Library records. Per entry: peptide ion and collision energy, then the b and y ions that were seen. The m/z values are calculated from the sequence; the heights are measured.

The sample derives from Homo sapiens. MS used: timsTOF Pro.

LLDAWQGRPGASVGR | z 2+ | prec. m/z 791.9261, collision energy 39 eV
```
peak 331.2088 / 676 = y3
peak 342.2024 / 605 = b3
peak 413.2395 / 324 = b4
peak 418.2408 / 999 = y4
peak 489.2780 / 647 = y5
peak 599.3188 / 563 = b5
peak 643.3522 / 886 = y7
peak 727.3774 / 366 = b6
peak 784.3988 / 732 = b7
peak 856.4748 / 141 = y9
peak 940.4999 / 718 = b8
```

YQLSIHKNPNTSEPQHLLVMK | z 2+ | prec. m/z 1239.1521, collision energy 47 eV
```
peak 490.3058 / 153 = y4
peak 603.3898 / 874 = y5
peak 740.4487 / 153 = y6
peak 742.3882 / 999 = b6
peak 870.4832 / 708 = b7
peak 965.5601 / 541 = y8
peak 984.5261 / 333 = b8
peak 1094.6027 / 361 = y9
peak 1181.6348 / 555 = y10
```

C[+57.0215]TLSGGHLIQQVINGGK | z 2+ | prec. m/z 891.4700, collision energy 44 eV
```
peak 261.1557 / 176 = y3
peak 375.1697 / 984 = b3
peak 375.1987 / 999 = y4
peak 462.2017 / 793 = b4
peak 488.2827 / 735 = y5
peak 587.3511 / 705 = y6
peak 713.3035 / 881 = b7
peak 715.4097 / 793 = y7
peak 826.3876 / 838 = b8
peak 843.4683 / 999 = y8
peak 939.4717 / 162 = b9
peak 956.5524 / 970 = y9
peak 1067.5303 / 147 = b10
peak 1069.6365 / 147 = y10
peak 1195.5889 / 147 = b11
peak 1206.6953 / 382 = y11
peak 1294.6572 / 441 = b12
peak 1320.7383 / 338 = y13
peak 1407.7703 / 705 = y14
```

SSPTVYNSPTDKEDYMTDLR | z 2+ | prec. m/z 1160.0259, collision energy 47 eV
```
peak 288.2030 / 999 = y2
peak 635.3181 / 578 = y5
peak 749.3464 / 437 = b7
peak 798.3815 / 749 = y6
peak 836.3785 / 562 = b8
peak 1042.4509 / 156 = y8
peak 1170.5459 / 593 = y9
```

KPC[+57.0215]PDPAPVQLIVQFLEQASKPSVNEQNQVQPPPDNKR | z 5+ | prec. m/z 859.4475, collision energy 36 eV
```
peak 303.2139 / 108 = y2
peak 315.1719 / 999 = y5++
peak 348.1627 / 519 = b6++
peak 383.6812 / 215 = b7++
peak 386.1856 / 598 = b3
peak 412.2247 / 421 = y7++
peak 417.2568 / 108 = y3
peak 432.2076 / 372 = b8++
peak 545.7711 / 323 = b10++
peak 598.2654 / 696 = b5
peak 602.3132 / 392 = b11++
peak 658.8552 / 519 = b12++
peak 695.3181 / 206 = b6
peak 708.3894 / 98 = b13++
peak 726.3893 / 108 = y6
peak 766.3552 / 588 = b7
peak 823.4421 / 411 = y7
peak 951.5007 / 431 = y8
peak 962.4764 / 255 = b9
peak 973.9875 / 98 = y17++
peak 1031.0455 / 118 = b18++
peak 1038.0350 / 108 = y18++
peak 1090.5350 / 274 = b10
peak 1117.0696 / 441 = y20++
peak 1181.0989 / 98 = y21++
peak 1203.6190 / 372 = b11
```

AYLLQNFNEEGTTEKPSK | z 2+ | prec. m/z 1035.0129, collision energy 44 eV
```
peak 235.1077 / 115 = b2
peak 331.1976 / 720 = y3
peak 348.1918 / 384 = b3
peak 459.2926 / 999 = y4
peak 461.2758 / 96 = b4
peak 589.3344 / 461 = b5
peak 689.3828 / 192 = y6
peak 703.3774 / 423 = b6
peak 976.4946 / 202 = y9
peak 1219.5801 / 250 = y11
peak 1279.5953 / 730 = b11
peak 1366.6486 / 355 = y12
peak 1480.6914 / 106 = y13
peak 1481.6907 / 259 = b13
```

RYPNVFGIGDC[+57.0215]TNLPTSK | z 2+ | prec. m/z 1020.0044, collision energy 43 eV
```
peak 320.1717 / 550 = b2
peak 432.2453 / 984 = y4
peak 531.2674 / 724 = b4
peak 545.3293 / 999 = y5
peak 630.3358 / 608 = b5
peak 659.3723 / 145 = y6
peak 777.4042 / 145 = b6
peak 834.4257 / 507 = b7
peak 920.4506 / 521 = y8
peak 947.5098 / 348 = b8
peak 1004.5312 / 767 = b9
peak 1119.5582 / 550 = b10
peak 1205.5830 / 782 = y11
peak 1409.6730 / 579 = y13
```

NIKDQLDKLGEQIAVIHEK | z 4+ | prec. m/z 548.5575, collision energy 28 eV
```
peak 276.1554 / 147 = y2
peak 413.2143 / 601 = y3
peak 414.2165 / 224 = b7++
peak 471.2562 / 182 = b4
peak 526.2984 / 265 = y4
peak 533.7982 / 230 = y9++
peak 534.8060 / 321 = b9++
peak 599.3148 / 147 = b5
peak 625.3668 / 482 = y5
peak 682.8984 / 182 = y12++
peak 691.8674 / 475 = b12++
peak 696.4039 / 999 = y6
peak 712.3988 / 84 = b6
peak 740.4119 / 77 = y13++
peak 748.4094 / 140 = b13++
peak 809.4880 / 77 = y7
peak 827.4258 / 70 = b7
peak 918.4967 / 440 = y16++
peak 937.5466 / 280 = y8
peak 955.5208 / 335 = b8
peak 1123.6106 / 182 = y10
peak 1125.6262 / 349 = b10
```

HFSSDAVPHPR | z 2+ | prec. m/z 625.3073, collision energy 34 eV
```
peak 285.1346 / 787 = b2
peak 372.1666 / 999 = b3
peak 506.2834 / 969 = y4
peak 574.2256 / 363 = b5
peak 605.3518 / 182 = y5
peak 645.2627 / 348 = b6
peak 791.4159 / 333 = y7
peak 841.3839 / 711 = b8
peak 965.4799 / 772 = y9
peak 1075.4956 / 620 = b10
peak 1112.5483 / 363 = y10
```

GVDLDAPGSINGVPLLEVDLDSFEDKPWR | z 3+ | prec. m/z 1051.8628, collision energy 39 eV
```
peak 272.1241 / 478 = b3
peak 385.2082 / 158 = b4
peak 458.2510 / 219 = y3
peak 500.2351 / 206 = b5
peak 532.7616 / 48 = y8++
peak 571.2722 / 999 = b6
peak 586.3460 / 44 = y4
peak 668.3250 / 92 = b7
peak 725.3464 / 442 = b8
peak 753.8648 / 254 = y12++
peak 812.3785 / 48 = b9
peak 818.3861 / 118 = y13++
peak 830.4155 / 153 = y6
peak 925.4625 / 193 = b10
peak 979.9965 / 44 = y16++
peak 1029.5308 / 184 = y17++
peak 1039.5055 / 241 = b11
peak 1058.0415 / 44 = y18++
peak 1064.5160 / 210 = y8
peak 1096.5270 / 92 = b12
peak 1115.0630 / 149 = y19++
peak 1171.6050 / 166 = y20++
peak 1195.5953 / 245 = b13
peak 1215.1210 / 48 = y21++
peak 1243.6317 / 105 = y22++
peak 1292.1581 / 399 = y23++
peak 1292.6270 / 88 = y10
peak 1292.6481 / 197 = b14
peak 1327.6766 / 114 = y24++
peak 1385.1902 / 44 = y25++
peak 1407.6539 / 53 = y11
peak 1499.2456 / 44 = y27++
peak 1518.8163 / 44 = b16
```

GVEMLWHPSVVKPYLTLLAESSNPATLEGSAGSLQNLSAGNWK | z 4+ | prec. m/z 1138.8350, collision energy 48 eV
```
peak 417.1802 / 296 = b4
peak 504.2565 / 496 = y4
peak 575.2936 / 464 = y5
peak 637.8280 / 999 = y12++
peak 662.3256 / 240 = y6
peak 716.3436 / 232 = b6
peak 775.4097 / 368 = y7
peak 809.8947 / 384 = y16++
peak 812.4213 / 368 = b14++
peak 853.4025 / 160 = b7
peak 889.4526 / 112 = y8
peak 919.4871 / 352 = b16++
peak 1017.5112 / 559 = y9
peak 1032.5712 / 288 = b18++
peak 1068.0897 / 368 = b19++
peak 1130.5953 / 671 = y10
peak 1176.1271 / 80 = b21++
peak 1217.6273 / 480 = y11
peak 1219.6431 / 392 = b22++
peak 1274.6488 / 576 = y12
peak 1276.6646 / 368 = b23++
```

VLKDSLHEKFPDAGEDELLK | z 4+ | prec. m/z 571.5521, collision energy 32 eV
```
peak 260.1969 / 220 = y2
peak 373.2809 / 660 = y3
peak 456.2816 / 440 = b4
peak 502.3235 / 358 = y4
peak 525.8007 / 110 = b9++
peak 543.3137 / 92 = b5
peak 543.7693 / 403 = y10++
peak 599.3350 / 559 = b10++
peak 617.3035 / 999 = y11++
peak 617.3505 / 724 = y5
peak 656.3978 / 238 = b6
peak 681.3510 / 293 = y12++
peak 705.3748 / 522 = b12++
peak 746.3931 / 458 = y6
peak 769.4041 / 559 = b14++
peak 793.4567 / 119 = b7
peak 803.4146 / 422 = y7
peak 814.4017 / 321 = y14++
peak 833.9254 / 257 = b15++
peak 870.9438 / 202 = y15++
peak 874.4517 / 467 = y8
peak 891.4388 / 614 = b16++
peak 914.4598 / 312 = y16++
peak 922.4993 / 284 = b8
peak 955.9601 / 394 = b17++
peak 971.9733 / 229 = y17++
peak 989.4786 / 101 = y9
peak 1086.5314 / 202 = y10
```